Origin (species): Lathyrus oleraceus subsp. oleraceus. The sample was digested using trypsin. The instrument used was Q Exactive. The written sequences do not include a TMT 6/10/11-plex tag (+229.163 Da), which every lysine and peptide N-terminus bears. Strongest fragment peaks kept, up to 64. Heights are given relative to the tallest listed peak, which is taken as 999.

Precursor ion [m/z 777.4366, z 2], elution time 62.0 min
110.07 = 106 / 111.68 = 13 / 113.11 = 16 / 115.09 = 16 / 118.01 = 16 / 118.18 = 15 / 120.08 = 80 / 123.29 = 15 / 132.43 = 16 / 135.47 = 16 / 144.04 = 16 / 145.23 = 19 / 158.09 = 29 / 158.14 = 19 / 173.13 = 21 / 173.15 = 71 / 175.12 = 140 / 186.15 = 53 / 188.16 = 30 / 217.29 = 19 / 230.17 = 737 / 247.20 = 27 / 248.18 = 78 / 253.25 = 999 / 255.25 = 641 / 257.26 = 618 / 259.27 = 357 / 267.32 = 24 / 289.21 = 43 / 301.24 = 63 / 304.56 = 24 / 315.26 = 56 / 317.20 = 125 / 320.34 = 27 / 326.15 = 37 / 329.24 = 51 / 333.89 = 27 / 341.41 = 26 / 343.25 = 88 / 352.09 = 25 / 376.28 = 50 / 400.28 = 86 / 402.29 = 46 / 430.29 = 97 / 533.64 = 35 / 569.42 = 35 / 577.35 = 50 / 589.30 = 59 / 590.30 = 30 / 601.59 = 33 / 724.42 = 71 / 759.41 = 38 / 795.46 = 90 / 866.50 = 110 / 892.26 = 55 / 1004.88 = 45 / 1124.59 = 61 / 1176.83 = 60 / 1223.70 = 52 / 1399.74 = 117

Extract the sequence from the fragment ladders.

The precursor's neutral mass is 1552.859 Da, given m/z 777.4366 and charge 2+.

y ladder, starting at 19.018 for water plus a proton, read from the C-terminus:
y1 175.12: +156.10 = R
y? 589.30: +414.18 = a stretch of undetermined residues
y? 759.41: +170.11 = perhaps A + V, or G + L/I (order unknown)
y? 1124.59: +365.18 = a stretch of undetermined residues
End of the y ladder to MH+: 429.28 = perhaps L/I + S, or T + V, after taking off the terminal +229.16 (order unknown)

With a proton (1.007) as the starting point, the b ladder from the N-terminus reads:
b1 317.20: +316.19 = S with the terminal +229.16
b2 430.29: +113.09 = L/I
b3 577.35: +147.06 = F
b4 724.42: +147.07 = F
b5 795.46: +71.04 = A
b6 866.50: +71.04 = A

Between the cleavages of b 866.50 and y 589.30, by the precursor mass: 99.07 = V

Putting the steps together: SLFFAAV<gap 414.18>R. This is not a full sequence. Any L could be I.

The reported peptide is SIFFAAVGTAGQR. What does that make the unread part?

414.18 = GTAGQ (calculated 414.186)
The peptide's calculated mass is 1552.856 Da.

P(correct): 0.99
Fragment matches: cleaved tag at 230.17, y1 at 175.12, b1 at 317.20, b6 at 866.50, b2 at 430.29, b5 at 795.46, F immonium at 120.08, b4 at 724.42, y11 at 1124.59, y6 at 589.30, b3 at 577.35, a2 at 402.29, a1 at 289.21, y8 at 759.41, y1-NH3 at 158.09